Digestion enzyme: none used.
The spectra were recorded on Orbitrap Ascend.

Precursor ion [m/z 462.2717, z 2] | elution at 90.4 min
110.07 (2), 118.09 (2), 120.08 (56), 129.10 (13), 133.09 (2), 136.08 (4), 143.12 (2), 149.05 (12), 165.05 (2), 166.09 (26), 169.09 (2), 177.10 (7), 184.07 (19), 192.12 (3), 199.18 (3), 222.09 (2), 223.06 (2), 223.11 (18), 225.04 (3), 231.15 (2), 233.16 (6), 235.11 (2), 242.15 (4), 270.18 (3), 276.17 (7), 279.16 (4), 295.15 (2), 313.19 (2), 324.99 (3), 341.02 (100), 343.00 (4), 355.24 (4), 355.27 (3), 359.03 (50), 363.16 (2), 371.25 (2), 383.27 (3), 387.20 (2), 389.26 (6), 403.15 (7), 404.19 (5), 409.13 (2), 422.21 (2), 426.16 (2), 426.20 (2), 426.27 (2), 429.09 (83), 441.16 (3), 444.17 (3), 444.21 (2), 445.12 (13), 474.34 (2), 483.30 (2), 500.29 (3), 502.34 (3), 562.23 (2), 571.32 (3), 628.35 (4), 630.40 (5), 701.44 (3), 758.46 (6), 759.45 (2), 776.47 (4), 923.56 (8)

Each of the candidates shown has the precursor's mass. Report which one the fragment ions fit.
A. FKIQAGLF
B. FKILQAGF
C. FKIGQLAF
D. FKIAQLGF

B - FKILQAGF.

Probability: 0.99
Peak identities: 120.08 imm. F; 166.09 y1; 223.11 y2; 276.17 b2; 389.26 b3; 758.46 b7; 630.40 b5; 404.19 y4-H2O; 776.47 y7; 355.24 internal ILQ; 502.34 b4; 701.44 b6; 355.27 internal KIL; 371.25 b3-H2O; 426.27 internal ILQA; 422.21 y4; 313.19 internal LQA; 474.34 a4; 759.45 y7-NH3